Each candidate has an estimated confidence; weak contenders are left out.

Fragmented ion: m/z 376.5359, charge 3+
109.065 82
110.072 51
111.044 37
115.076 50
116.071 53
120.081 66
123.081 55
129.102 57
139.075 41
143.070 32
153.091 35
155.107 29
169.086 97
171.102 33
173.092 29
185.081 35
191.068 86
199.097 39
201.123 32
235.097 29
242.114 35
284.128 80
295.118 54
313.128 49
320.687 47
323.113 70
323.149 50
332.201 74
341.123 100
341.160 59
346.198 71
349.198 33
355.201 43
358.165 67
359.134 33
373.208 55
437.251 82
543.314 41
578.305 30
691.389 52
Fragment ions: 578.305 (b6), 691.389 (b7), 346.198 (b7(2+)), 173.092 (y2-CH4SO), 373.208 (y4-CH4SO), 543.314 (y6-CH4SO), 349.198 (b3-H2O), 437.251 (b9-H2O(2+)), 355.201 (precursor-CH4SO(3+)), 110.072 (imm. H)
Top hit: KHTGPGLLSM(+15.99)A
Match probability: 0.30
Lower-ranked matches: KHTGPGILSM(+15.99)A (prob. 0.30); another sequence or form (prob. 0.40)
The sequence fits with Ile and with Leu.

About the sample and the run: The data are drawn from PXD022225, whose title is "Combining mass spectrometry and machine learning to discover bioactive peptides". organism=Mus musculus. Experimental condition: material: brain; strain: C57BL/KS; genotype: Lepr db/+; health: lean control; time: age 15 weeks. The workflow contained no protease digestion step. Fragmentation technique: HCD.